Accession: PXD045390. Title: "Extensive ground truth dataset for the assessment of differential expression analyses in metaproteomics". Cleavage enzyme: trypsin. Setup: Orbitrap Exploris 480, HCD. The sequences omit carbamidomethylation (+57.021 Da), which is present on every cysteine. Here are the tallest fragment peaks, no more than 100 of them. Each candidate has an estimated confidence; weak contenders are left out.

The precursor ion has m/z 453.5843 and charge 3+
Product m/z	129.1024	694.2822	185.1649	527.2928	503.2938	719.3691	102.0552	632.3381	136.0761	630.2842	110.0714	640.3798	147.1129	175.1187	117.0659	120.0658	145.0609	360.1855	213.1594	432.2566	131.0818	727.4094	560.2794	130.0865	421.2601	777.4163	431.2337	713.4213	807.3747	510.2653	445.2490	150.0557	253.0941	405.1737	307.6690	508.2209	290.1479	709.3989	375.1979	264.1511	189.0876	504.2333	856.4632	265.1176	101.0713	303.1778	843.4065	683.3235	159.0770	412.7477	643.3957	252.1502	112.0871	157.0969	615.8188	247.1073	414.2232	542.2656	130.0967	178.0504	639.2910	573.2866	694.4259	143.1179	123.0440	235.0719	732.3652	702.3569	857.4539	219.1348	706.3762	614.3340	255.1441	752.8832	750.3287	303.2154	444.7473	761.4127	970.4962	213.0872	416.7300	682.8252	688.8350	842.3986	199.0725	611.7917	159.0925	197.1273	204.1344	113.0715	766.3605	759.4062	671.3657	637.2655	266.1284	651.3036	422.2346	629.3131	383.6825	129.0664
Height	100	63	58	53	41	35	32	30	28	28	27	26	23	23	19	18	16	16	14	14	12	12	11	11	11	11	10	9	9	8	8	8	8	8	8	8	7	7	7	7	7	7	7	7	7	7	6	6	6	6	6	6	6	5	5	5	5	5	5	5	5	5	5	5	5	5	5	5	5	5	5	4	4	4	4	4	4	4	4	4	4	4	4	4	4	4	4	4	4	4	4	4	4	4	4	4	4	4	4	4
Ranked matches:
1. QRLELSEAERK [0.99]
Mods: none
Elemental formula: C56H99N19O20
Error: -0.2 ppm
Matched intensity: 40%
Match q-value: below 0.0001
Organism: Rhizobium johnstonii
Marked peaks:
- 147.11: y1+
- 303.22: y2+
- 432.26: y3+
- 503.29: y4+
- 252.15: y4++
- 632.34: y5+
- 719.37: y6+
- 360.19: y6++
- 416.73: y7++
- 527.29: b4+
- 264.15: b4++
- 640.38: b5+
- 727.41: b6+
- 129.10: y1-H2O+
- 130.09: y1-NH3+
- 307.67: y5-H2O++
- 510.27: b4-NH3+
- 255.14: b4-H2O++
- 709.40: b6-H2O+
- 101.07: a1+
- 102.06: immonium E
- 112.09: immonium R-NH3